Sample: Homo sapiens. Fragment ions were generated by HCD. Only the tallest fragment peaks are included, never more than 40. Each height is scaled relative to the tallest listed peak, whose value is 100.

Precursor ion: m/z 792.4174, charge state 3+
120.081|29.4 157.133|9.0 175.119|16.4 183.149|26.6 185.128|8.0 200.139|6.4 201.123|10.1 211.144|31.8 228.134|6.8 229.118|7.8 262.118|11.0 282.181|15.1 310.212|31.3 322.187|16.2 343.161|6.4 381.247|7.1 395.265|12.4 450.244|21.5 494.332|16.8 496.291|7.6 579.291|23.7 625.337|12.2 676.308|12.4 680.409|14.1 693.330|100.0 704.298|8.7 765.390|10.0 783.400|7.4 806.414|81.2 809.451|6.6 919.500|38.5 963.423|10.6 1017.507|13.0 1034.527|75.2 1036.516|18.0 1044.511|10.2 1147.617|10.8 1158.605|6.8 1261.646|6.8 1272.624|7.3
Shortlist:
- LAPIVWEGTFNIDILNEQFR 0.99
PTMs: none
Elemental formula: C111H167N27O31
Calculated mass: 2374.2321 Da
Share of listed intensity explained: 90%
Bond coverage: 16 of 19
Organism: Homo sapiens
Order not shown by the fragments: L1-A2, G8-F10
Ions assigned: 120.081 = F immonium | 157.133 = a2 | 175.119 = y1 | 183.149 = PI-CO internal | 185.128 = b2 | 200.139 = NI-CO internal | 201.123 = ID-CO internal | 211.144 = PI internal | 228.134 = NI internal | 229.118 = ID internal | 262.118 = FN internal | 282.181 = b3 | 310.212 = PIV internal | 322.187 = y2 | 343.161 = NID internal | 381.247 = APIV internal | 395.265 = b4 | 450.244 = y3 | 494.332 = b5 | 496.291 = PIVW internal | 579.291 = y4 | 625.337 = PIVWE internal | 676.308 = y5-NH3 | 680.409 = b6 | 693.330 = y5 | 806.414 = y6 | 809.451 = b7 | 919.500 = y7 | 1017.507 = y8-NH3 | 1034.527 = y8 | 1147.617 = y9 | 1261.646 = y10